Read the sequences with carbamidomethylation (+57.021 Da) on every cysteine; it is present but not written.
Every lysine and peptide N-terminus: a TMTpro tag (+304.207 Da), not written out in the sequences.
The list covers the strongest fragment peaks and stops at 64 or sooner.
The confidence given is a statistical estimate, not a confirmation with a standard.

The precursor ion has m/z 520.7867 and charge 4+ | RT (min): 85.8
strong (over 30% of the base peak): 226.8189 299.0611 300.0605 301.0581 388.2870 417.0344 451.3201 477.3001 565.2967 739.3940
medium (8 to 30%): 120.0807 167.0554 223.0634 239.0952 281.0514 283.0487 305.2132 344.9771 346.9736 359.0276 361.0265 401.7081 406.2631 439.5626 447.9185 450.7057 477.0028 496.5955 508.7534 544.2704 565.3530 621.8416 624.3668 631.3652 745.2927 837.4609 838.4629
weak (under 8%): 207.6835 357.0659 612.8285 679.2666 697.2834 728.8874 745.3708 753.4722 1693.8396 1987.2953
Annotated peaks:
- immonium F, 120.0807
- intact tag, 305.2132
- b1, 406.2631
- y6-NH3 2+, 450.7057
- y1, 451.3201
- b2, 477.3001
- y7 2+, 508.7534
- y8 2+, 565.2967
- y9-H2O 2+, 612.8285
- y9 2+, 621.8416
- b3, 624.3668
- y11 2+, 728.8874
- b4, 739.3940
- b5, 838.4629
Putative peptide: TAFDVILVDAGANK and a calcium ion in place of two protons (+37.947 Da), position not fixed by the fragments, 90%
Source protein: Large ribosomal subunit protein bL12 (rplL, Q6MJ06)
Protein's organism: Bdellovibrio bacteriovorus
Observed mass: 2079.118 Da

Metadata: Protease used: trypsin. Run on Orbitrap Fusion Lumos.